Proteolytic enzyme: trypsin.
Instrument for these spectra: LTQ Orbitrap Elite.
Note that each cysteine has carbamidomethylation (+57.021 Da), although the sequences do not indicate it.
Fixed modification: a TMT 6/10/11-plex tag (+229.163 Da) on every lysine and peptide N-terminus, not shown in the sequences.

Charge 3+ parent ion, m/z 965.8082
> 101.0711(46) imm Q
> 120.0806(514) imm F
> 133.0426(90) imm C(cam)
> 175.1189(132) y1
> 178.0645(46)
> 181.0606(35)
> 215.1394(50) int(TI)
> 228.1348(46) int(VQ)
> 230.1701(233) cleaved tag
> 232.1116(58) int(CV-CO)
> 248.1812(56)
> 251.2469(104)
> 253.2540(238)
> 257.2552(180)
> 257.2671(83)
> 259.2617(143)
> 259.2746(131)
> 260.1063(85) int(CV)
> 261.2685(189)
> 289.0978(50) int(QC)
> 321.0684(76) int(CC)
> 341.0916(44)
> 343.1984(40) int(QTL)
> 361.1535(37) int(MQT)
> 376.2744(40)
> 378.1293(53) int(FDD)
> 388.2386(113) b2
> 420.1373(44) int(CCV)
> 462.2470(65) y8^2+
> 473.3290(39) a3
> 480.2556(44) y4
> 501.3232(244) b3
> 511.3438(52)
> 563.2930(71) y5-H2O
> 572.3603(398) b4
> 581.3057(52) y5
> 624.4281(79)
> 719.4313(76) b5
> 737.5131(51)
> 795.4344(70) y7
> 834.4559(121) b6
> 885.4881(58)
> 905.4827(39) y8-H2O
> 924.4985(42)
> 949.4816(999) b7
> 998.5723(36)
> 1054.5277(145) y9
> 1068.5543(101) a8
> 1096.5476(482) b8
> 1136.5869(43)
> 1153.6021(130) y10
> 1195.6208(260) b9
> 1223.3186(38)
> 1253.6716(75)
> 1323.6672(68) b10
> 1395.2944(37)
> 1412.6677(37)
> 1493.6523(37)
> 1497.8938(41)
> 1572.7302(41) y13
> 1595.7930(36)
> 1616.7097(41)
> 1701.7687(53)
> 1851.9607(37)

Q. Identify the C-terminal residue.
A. R, that is, arginine.

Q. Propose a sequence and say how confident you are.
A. {"GTIAFDDFVQCCVVMQTLTSAFR": 0.99}